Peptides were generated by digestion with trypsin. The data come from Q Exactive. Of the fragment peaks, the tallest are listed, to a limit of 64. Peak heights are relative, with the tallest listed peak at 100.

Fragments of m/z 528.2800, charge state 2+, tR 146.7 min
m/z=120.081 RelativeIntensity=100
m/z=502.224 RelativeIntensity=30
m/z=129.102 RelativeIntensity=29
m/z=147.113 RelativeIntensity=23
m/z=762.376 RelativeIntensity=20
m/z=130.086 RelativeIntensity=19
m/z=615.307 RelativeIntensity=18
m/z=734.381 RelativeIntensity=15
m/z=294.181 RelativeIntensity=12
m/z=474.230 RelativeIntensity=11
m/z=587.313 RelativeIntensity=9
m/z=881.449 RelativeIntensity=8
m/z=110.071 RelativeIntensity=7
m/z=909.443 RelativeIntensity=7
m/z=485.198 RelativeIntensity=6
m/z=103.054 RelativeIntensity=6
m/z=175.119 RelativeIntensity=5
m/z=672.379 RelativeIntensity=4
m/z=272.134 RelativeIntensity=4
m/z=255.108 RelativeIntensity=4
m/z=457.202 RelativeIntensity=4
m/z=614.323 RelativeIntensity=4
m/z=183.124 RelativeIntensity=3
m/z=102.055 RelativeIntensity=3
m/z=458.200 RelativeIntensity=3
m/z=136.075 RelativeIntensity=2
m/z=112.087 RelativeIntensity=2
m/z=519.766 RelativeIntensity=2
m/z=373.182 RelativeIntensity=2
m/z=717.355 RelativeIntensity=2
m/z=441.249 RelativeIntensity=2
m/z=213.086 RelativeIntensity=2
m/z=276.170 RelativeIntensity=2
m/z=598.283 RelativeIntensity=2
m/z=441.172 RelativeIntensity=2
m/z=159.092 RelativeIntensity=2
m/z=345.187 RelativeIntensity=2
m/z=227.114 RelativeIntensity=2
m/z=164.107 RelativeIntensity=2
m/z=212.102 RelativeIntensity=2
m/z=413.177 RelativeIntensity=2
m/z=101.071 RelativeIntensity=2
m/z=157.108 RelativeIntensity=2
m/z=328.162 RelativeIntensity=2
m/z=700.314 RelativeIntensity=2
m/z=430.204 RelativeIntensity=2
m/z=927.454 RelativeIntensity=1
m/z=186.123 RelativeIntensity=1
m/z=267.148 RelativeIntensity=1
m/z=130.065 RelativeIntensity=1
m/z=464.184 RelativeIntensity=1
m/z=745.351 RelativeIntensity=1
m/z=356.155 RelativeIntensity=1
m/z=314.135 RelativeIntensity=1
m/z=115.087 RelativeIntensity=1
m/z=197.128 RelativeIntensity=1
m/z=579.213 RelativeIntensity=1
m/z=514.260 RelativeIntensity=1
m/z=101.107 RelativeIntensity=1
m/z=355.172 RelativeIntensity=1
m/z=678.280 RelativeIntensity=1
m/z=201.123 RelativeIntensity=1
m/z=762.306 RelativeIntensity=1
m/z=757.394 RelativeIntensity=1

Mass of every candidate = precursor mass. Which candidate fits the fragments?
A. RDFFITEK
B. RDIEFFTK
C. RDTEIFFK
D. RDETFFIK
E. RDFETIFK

C: RDTEIFFK.

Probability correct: 99%
Annotation: 101.107 imm(K), 102.055 imm(E), 112.087 imm(R-17), 120.081 imm(F), 129.102 y1-18, 130.086 y1-17, 147.113 y1, 255.108 b2-17, 272.134 b2, 276.170 y2-18, 294.181 y2, 345.187 a3, 355.172 b3-18, 356.155 b3-17, 373.182 b3, 441.249 y3, 474.230 a4, 485.198 b4-17, 502.224 b4, 519.766 precursor-17^2+, 587.313 a5, 598.283 b5-17, 615.307 b5, 734.381 a6, 745.351 b6-17, 762.376 b6, 881.449 a7, 909.443 b7